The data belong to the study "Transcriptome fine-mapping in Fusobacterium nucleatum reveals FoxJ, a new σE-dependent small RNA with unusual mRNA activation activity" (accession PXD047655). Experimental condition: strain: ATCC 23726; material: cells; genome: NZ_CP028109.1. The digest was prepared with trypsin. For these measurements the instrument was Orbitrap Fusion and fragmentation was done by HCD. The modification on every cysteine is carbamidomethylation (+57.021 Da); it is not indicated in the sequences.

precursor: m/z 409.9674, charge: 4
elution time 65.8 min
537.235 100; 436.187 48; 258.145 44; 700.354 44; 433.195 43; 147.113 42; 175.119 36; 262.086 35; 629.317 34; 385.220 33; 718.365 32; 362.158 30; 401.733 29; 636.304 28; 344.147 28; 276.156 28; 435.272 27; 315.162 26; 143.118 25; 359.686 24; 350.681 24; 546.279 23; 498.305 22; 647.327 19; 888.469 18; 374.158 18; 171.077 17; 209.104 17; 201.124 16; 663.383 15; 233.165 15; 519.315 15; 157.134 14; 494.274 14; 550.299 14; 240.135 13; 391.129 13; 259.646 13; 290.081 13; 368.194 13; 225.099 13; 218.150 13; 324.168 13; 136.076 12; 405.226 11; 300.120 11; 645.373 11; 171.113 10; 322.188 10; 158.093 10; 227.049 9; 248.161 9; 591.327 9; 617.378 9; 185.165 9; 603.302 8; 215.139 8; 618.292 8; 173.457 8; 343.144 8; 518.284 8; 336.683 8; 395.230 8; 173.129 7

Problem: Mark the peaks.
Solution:
147.113,y1 +K
276.156,y2 +E
436.187,y3 +C
537.235,y4 +T
636.304,y5 +V
225.099,b2 +SH
362.158,b3 +H
433.195,b4 +A
546.279,b5 +L
647.327,b6 +T
324.168,b6^2+
718.365,b7 +A
359.686,b7^2+
888.469,b9 +IG
258.145,y2-H2O
618.292,y5-H2O
344.147,b3-H2O
629.317,b6-H2O
315.162,b6-H2O^2+
700.354,b7-H2O
350.681,b7-H2O^2+
518.284,a5
143.118,int(IG-CO)
171.113,int(IG)
173.129,int(VT-CO)
201.124,int(VT)
209.104,int(HA)
215.139,int(LT)
262.086,int(TC)
290.081,int(CE)
322.188,int(HAL)
391.129,int(TCE)

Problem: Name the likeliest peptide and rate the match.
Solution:
* SHHALTAIGLVTCEK (confidence 0.99)

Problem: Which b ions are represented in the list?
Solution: b2, b3, b4, b5, b6, b7 and b9.

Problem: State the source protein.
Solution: Large ribosomal subunit protein bL32 (rpmF, Q8RDX9), residues 18 to 32.

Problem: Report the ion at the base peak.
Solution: The signal at m/z 537.235 corresponds to y4, namely the last 4 residues (TCEK), charge 1+.

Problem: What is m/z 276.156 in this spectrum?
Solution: The signal at m/z 276.156 is annotated y2: the last 2 residues (EK), charge 1+.